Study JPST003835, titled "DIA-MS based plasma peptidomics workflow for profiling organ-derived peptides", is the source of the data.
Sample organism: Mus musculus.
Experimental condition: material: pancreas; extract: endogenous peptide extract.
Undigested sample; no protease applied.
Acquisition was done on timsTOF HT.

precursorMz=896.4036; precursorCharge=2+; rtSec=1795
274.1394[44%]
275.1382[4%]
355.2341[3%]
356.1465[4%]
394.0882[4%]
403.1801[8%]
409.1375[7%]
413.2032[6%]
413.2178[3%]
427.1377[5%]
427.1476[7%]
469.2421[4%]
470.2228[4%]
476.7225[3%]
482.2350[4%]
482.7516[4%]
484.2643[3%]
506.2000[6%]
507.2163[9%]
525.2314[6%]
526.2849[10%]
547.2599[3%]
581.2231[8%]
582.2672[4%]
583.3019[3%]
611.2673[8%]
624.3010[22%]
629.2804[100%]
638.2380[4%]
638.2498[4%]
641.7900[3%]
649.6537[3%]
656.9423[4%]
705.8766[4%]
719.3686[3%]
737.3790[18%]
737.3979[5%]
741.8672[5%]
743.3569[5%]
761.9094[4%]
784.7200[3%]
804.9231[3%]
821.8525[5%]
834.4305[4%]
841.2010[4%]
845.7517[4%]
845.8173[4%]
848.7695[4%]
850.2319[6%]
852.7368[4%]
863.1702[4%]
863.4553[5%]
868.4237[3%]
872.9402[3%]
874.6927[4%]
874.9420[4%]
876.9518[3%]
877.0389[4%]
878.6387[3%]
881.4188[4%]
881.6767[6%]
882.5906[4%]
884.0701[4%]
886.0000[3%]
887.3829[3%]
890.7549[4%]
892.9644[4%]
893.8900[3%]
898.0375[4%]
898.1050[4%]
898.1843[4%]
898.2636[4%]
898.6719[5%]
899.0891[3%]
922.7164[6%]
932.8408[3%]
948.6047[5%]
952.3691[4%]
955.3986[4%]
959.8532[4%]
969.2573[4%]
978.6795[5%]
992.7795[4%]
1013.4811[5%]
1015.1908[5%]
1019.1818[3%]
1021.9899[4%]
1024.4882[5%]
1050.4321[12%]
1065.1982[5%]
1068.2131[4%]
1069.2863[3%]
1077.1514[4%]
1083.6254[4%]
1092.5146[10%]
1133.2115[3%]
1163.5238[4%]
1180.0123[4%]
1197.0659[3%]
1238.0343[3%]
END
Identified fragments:
274.1394	y3
403.1801	y4
629.2804	y6
427.1476	b4
581.2231	b6
638.2380	b7
1050.4321	b11
1163.5238	b12
611.2673	y6-H2O
409.1375	b4-H2O
887.3829	parent-H2O²⁺
356.1465	int(EEP)
413.2032	int(PSEV)
525.2314	int(PGGPSE)
526.2849	int(PSEVL)
Proposed peptides:
#1 [Gln->pyro-Glu]-QGEEPGGPSEVLPEEPTG (strong, 90%)
Elemental formula: C76H114N18O32 | Backbone bonds with an ion: 7 of 17 | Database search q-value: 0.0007 | Organism: Mus musculus | Observed mass: 1790.793 Da